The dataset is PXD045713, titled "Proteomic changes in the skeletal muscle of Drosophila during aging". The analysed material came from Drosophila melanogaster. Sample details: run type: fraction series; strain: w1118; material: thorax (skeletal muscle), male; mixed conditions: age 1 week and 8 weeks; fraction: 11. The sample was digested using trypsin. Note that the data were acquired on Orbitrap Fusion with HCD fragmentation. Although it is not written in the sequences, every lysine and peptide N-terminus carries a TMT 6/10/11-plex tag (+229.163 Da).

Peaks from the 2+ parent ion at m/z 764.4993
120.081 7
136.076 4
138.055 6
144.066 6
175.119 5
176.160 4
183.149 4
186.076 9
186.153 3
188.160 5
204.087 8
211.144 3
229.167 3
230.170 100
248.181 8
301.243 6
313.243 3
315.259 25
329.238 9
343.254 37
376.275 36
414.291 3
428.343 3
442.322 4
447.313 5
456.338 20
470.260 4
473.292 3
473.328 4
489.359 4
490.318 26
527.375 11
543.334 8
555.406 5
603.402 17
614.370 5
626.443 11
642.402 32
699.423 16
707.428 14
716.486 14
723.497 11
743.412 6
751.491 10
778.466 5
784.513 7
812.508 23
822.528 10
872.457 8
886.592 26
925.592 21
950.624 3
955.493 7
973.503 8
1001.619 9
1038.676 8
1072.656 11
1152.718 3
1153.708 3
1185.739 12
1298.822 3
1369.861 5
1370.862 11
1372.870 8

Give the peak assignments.
cleaved tag 230.170; b1 343.254; y1 376.275; b4 642.402; y6 886.592; y2 490.318; a1 315.259; b6 812.508; b7 925.592; b2 456.338; y3 603.402; b5 699.423; y4 716.486; y9 1185.739; b3 527.375; y8 1072.656; y7 1001.619; b8 1038.676; a6 784.513; y2-NH3 473.292; a2 428.343; b9 1152.718

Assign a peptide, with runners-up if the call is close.
ILADGLLINK
Match probability: 99%